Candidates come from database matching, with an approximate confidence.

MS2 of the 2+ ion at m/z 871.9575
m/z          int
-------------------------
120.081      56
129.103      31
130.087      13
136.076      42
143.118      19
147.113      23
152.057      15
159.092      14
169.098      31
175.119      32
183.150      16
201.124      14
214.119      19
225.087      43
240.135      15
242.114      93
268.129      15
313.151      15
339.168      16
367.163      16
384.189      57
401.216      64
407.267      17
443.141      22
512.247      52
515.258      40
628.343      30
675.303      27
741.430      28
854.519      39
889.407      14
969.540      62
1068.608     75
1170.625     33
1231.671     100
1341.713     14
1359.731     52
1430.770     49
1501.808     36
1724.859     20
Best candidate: (cam)-SPAAQYVDLLLNPER (tentative)
Observed mass: 1741.900 Da
Identified fragments: 136.076 is Imm-Y, 169.098 is int PA, 175.119 is y1, 214.119 is a2, 240.135 is int PAA, 242.114 is b2, 313.151 is b3, 384.189 is b4, 401.216 is y3, 512.247 is b5, 515.258 is y4, 628.343 is y5, 741.430 is y6, 854.519 is y7, 889.407 is b8, 969.540 is y8, 1068.608 is y9, 1231.671 is y10, 1341.713 is y11-H2O, 1359.731 is y11, 1430.770 is y12, 1501.808 is y13

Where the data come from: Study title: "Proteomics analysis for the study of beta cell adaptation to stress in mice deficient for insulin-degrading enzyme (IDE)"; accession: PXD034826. Organism: Mus musculus. Experimental condition: strain: NOD; material: pancreatic islets. The digesting enzyme was trypsin. Which instrument? timsTOF. The software merged each recognised isotope cluster into one peak at charge 1.